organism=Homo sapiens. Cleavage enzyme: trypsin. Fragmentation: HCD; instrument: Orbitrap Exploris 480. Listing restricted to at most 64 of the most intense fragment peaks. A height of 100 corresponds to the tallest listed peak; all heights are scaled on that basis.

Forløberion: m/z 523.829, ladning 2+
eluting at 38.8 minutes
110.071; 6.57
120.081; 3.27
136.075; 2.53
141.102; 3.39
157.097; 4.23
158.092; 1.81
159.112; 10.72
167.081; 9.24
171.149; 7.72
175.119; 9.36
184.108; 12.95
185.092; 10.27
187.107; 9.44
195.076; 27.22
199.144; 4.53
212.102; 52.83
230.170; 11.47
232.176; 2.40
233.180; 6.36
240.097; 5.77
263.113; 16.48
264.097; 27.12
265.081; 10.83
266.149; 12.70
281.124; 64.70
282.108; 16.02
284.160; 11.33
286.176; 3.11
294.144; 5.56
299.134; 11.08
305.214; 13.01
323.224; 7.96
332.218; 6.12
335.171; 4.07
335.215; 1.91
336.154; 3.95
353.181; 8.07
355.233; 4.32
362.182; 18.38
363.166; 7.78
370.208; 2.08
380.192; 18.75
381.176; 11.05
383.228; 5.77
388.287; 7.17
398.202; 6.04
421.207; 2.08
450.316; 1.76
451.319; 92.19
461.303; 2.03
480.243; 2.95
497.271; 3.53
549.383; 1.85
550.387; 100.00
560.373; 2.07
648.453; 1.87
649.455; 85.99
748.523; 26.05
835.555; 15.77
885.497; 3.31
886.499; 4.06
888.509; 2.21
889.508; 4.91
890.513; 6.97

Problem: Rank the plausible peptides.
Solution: NPSVVVK(tmtpro) [98%]

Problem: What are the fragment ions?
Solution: 157.097: int(PS-28); 159.112: int(SV-28); 167.081: int(PS-18); 171.149: int(VV-28); 184.108: a2; 185.092: int(PS); 187.107: int(SV); 195.076: b2-17; 199.144: int(VV); 212.102: b2; 266.149: int(PSV-18); 281.124: b3-18; 282.108: b3-17; 284.160: int(PSV); 286.176: int(SVV); 299.134: b3; 305.214: cleaved tag; 370.208: a4; 380.192: b4-18; 381.176: b4-17; 383.228: int(PSVV); 398.202: b4; 451.319: y1; 480.243: b5-17; 497.271: b5; 550.387: y2; 649.455: y3; 748.523: y4; 835.555: y5

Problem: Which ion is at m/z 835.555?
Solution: At m/z 835.555 the ion is y5, which denotes the last 5 residues (SVVVK), charge 1+.